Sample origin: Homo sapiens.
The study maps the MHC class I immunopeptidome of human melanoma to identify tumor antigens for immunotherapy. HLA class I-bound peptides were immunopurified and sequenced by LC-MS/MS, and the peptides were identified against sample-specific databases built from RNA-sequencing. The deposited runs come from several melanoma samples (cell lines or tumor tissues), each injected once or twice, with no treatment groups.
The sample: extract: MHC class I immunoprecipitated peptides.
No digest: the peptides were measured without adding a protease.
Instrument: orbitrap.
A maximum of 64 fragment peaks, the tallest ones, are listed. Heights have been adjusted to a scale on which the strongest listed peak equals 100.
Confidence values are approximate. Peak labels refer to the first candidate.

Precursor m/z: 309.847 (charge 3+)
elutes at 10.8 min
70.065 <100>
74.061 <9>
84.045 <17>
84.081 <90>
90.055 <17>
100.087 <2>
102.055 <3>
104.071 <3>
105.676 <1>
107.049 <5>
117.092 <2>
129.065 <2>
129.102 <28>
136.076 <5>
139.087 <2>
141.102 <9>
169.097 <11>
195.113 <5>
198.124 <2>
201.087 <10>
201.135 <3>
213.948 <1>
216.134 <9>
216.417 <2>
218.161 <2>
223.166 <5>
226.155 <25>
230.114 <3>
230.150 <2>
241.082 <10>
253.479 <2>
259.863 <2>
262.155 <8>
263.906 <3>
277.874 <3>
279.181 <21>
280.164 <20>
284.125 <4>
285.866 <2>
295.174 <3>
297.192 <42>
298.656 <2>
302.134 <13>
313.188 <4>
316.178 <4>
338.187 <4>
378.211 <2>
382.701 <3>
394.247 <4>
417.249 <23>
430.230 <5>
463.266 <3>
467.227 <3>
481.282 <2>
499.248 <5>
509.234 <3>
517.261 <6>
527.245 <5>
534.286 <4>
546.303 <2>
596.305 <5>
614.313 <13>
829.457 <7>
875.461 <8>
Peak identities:
Imm-P	70.065
Imm-K-NH3	84.081
b(3)+	297.192
b(2)+	226.155
b(3)-H2O+	279.181
b(3)-NH3+	280.164
y(1)+	90.055
Imm-Q-NH3	84.045
y(3)-NH3+	302.134
y(6)-NH3+	614.313
internal PA	169.097
y(2)-NH3+	201.087
internal SK	216.134
Imm-T	74.061
internal PA-CO	141.102
y(5)-NH3+	517.261
y(4)-NH3+	430.230
b(4)+	394.247
y(5)+	534.286
y(6)++	316.178
internal PSK	313.188
b(5)-H2O+	463.266
internal TQ	230.114
internal KT	230.150
b(5)+	481.282
internal SK-H2O	198.124
Candidates, best first: {"KPAPSKTQA": "99%"}
PTMs: none; Molecular formula: C40H70N12O13; Matched intensity: 71%; Cleavages seen: 5 of 8; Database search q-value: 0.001; From protein: Activator of 90 kDa heat shock protein ATPase homolog 1 (AHSA1, O95433); Residues: 189-197; Species: Homo sapiens; Observed mass: 926.519 Da; Residues whose order the peaks leave open: K1-P2, K6-Q8